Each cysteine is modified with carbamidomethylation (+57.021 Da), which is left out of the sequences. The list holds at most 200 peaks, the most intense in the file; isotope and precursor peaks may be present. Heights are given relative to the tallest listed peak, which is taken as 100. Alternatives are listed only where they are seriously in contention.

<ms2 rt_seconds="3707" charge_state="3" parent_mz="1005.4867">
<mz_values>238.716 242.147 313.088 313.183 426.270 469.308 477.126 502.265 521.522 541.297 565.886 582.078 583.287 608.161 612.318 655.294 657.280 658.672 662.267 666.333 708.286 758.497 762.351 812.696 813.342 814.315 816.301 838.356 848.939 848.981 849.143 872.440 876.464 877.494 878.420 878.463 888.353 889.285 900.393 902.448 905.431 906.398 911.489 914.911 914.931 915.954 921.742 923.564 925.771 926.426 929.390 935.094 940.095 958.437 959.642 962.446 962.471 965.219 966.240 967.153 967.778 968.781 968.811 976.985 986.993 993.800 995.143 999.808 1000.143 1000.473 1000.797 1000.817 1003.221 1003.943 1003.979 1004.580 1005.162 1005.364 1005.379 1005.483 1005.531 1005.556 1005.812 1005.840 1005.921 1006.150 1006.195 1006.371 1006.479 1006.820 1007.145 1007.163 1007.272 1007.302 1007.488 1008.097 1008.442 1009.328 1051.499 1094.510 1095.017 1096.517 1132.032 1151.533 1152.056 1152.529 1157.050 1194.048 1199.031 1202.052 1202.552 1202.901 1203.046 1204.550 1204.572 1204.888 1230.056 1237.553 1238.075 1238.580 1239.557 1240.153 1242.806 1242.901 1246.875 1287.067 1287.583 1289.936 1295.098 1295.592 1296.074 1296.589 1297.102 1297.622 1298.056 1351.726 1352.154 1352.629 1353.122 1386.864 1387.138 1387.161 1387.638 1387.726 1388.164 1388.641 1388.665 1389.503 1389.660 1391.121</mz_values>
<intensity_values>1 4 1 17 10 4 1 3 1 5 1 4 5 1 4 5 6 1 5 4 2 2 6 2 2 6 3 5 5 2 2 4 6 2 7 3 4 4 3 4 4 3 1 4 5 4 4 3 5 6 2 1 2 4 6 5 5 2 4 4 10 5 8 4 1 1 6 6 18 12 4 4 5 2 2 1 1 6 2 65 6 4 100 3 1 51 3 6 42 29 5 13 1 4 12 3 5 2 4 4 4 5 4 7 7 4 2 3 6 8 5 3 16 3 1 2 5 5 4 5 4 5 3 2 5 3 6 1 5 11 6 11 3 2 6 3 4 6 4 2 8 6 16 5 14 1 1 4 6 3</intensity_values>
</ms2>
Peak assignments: y(15)++ (848.939) | y(19)++ (1094.510) | y(20)++ +N (1151.533) | y(21)++ +T (1202.052) | y(23)++ +DA (1295.098) | y(25)++ +AI (1387.161) | b(2)+ +IQ (242.147) | b(3)+ +A (313.183) | b(4)+ +I (426.270) | b(5)+ +D (541.297) | y(16)-H2O++ (905.431) | y(17)-NH3++ (962.471) | b(13)-H2O+ (1387.638) | p-NH3+++ (999.808) | p+++ (1005.483) | p-NH3+++ isotope (1000.143) | p-NH3+++ 2nd isotope (1000.473) | p+++ isotope (1005.812) | p+++ 2nd isotope (1006.150) | p+++ 3rd isotope (1006.479) | y(19)++ isotope (1095.017) | y(21)++ isotope (1202.552) | y(23)++ isotope (1295.592) | b(13)-H2O+ isotope (1388.641)
Proposed peptide: IQAIDATNSCIMSIGFDHMVGLQHVEK [90%]
PTMs: only the fixed ones
Monoisotopic mass: 3013.4460 Da
Error: -2.6 ppm
Precursor neutral mass: 3013.438 Da
Residues whose order the peaks leave open: I1-Q2, S9-M12, S13-K27

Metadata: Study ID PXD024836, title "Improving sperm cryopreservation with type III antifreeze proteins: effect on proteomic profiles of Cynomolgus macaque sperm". Experimental condition: organism: Macaca fascicularis; material: sperm. The peptides come from proteins digested with trypsin. MS/MS acquired on timsTOF Pro.